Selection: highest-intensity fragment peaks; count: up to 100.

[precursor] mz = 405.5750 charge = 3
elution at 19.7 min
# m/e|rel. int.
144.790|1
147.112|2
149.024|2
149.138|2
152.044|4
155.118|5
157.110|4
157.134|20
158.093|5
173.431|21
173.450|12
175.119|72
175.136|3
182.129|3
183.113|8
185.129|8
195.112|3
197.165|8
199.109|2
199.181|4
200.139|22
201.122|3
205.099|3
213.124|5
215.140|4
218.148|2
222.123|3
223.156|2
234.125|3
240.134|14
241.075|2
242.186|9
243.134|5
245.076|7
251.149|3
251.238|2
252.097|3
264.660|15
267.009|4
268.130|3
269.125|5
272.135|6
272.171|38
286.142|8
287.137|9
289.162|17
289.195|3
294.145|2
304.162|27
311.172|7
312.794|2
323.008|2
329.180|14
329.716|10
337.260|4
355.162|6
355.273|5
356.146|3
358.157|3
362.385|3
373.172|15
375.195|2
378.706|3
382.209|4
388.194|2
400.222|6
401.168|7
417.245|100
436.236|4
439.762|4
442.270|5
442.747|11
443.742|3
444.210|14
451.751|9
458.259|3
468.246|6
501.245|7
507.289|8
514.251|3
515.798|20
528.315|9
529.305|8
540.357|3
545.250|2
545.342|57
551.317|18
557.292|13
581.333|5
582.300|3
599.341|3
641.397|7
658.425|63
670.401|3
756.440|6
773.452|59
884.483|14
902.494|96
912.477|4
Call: IAKEDLKIER [secure]
Chemical formula: C53H95N15O17; Mass error: +0.1 ppm; Backbone bonds with an ion: 9 of 9; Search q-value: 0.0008; Organism: Clostridioides difficile
Peaks accounted for:
  175.12 y1
  304.16 y2
  417.25 y3
  545.34 y4
  658.43 y5
  329.72 y5++
  773.45 y6
  902.49 y7
  451.75 y7++
  515.80 y8++
  551.32 y9++
  185.13 b2
  442.27 b4
  557.29 b5
  157.11 y1-H2O
  158.09 y1-NH3
  287.14 y2-NH3
  400.22 y3-NH3
  528.32 y4-NH3
  264.66 y4-NH3++
  641.40 y5-NH3
  884.48 y7-H2O
  442.75 y7-H2O++
  507.29 y8-NH3++
  213.12 b4-NH3++
  157.13 a2
  200.14 int(AK)
  215.14 int(IE-CO)
  242.19 int(LK)
  243.13 int(IE)
  245.08 int(ED)
  311.17 int(AKE-H2O)
  329.18 int(AKE)
  355.16 int(KED-H2O)
  355.27 int(LKI)
  373.17 int(KED)
  444.21 int(AKED)

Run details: The sample analysed here came from Clostridioides difficile 630. Experimental condition: strain: 630; material: cell lysate; extract: RNA-bait pull-down eluate (streptavidin beads). Proteolysis: trypsin. Precursors were fragmented using HCD; instrument: Orbitrap Fusion.